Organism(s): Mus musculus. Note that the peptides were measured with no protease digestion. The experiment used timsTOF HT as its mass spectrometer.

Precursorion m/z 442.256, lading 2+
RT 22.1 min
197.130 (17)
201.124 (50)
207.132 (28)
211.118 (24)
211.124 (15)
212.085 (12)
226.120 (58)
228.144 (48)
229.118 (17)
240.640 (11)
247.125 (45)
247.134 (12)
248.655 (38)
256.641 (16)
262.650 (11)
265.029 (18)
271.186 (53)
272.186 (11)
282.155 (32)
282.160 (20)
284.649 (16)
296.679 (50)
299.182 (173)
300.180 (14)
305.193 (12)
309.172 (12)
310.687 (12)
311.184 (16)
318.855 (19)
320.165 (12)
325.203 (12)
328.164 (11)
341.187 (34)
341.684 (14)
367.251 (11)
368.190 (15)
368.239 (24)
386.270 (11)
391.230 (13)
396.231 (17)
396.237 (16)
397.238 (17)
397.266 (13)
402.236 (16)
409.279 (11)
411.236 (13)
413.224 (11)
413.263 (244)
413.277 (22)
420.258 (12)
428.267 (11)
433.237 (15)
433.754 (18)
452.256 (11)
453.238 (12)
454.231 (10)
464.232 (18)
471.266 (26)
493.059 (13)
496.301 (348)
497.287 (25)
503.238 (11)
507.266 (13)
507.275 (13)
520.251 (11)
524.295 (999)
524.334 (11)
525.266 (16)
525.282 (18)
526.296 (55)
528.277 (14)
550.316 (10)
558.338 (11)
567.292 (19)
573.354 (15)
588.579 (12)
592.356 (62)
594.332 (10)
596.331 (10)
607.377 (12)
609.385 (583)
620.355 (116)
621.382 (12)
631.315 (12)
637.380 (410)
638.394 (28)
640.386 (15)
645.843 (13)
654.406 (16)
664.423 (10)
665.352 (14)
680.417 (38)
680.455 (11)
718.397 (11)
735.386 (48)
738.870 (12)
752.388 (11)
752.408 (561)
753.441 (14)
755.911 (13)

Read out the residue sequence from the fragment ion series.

The 2+ precursor at m/z 442.256 corresponds to a neutral mass of 882.497 Da.

Stepping through the b ions from the N-terminus, beginning from a proton (1.007):
b2 228.144: +227.137 = a gap that may be A + R, or L/I + N, or Q + V (this step gives no order)
b3 299.182: +71.038 = A
b4 396.237: +97.055 = P
b5 524.295: +128.058 = Q
b6 637.380: +113.085 = L/I
b7 752.408: +115.028 = D
Delta (MH+ - H2O - last b): 113.09 = L/I

Putting the steps together: (227.137 Da)APQLDL. This is not a full sequence. L = Leu or Ile.

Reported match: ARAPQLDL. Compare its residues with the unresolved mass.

- AR: calculated 227.138, observed 227.137
Total: 882.492 Da calculated, 882.497 Da from the precursor.

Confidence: 98%
Peaks accounted for: b2-NH3 = 211.118 | int PQ = 226.120 | b2 = 228.144 | y2-H2O = 229.118 | y2 = 247.125 | b5^2+ = 262.650 | a3 = 271.186 | b3-NH3 = 282.155 | b3 = 299.182 | b7-NH3^2+ = 368.190 | a4 = 368.239 | b4 = 396.237 | int PQLD = 454.231 | a5 = 496.301 | b5-NH3 = 507.266 | b5 = 524.295 | a6 = 609.385 | b6-NH3 = 620.355 | b6 = 637.380 | b7-NH3 = 735.386 | b7 = 752.408